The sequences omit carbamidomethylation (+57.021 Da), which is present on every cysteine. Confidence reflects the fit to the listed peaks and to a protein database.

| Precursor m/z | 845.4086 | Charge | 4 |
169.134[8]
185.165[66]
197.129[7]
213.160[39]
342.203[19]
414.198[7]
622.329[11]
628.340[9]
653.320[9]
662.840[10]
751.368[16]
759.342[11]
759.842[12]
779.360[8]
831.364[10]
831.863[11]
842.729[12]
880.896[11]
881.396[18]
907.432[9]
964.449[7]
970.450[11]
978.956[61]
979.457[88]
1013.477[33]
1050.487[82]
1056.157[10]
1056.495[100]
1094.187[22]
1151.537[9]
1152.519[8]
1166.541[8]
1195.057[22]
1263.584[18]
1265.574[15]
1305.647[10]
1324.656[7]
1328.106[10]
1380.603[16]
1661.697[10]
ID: VLEVNAVEHGSSTVPVVGSHDNTPSDEANYVR 90%
Formula: C143H224N42O53 | Calculated monoisotopic mass: 3377.6124 Da | Precursor error: -2.1 ppm | Share of listed intensity explained: 67% | Bond coverage: 12 of 31
Fragment assignments:
- internal VP-CO, 169.134
- a2, 185.165
- internal VP, 197.129
- b2, 213.160
- b3, 342.203
- internal EVNA, 414.198
- y5, 622.329
- b13-H2O 2+, 653.320
- y6, 751.368
- y13 2+, 759.342
- y13 2+ iso1, 759.842
- y15 2+, 831.364
- y15 2+ iso1, 831.863
- y16 2+, 880.896
- y16 2+ iso1, 881.396
- y18-NH3 2+, 970.450
- y18 2+, 978.956
- y18 2+ iso1, 979.457
- y9, 1050.487
- y30 3+, 1056.157
- y10, 1151.537
- y11, 1265.574
- b13-H2O, 1305.647
- y12, 1380.603
- y15, 1661.697

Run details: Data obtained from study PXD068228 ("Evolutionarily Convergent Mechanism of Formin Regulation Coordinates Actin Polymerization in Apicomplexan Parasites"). The sample was taken from Toxoplasma gondii ME49. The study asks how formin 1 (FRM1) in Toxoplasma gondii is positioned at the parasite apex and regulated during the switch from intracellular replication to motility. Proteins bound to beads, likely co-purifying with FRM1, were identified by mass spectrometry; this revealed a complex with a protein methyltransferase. The sample: strain: ME49; extract: in-gel tryptic digest. Proteins were cut into peptides with trypsin. Instrument used: Orbitrap Eclipse.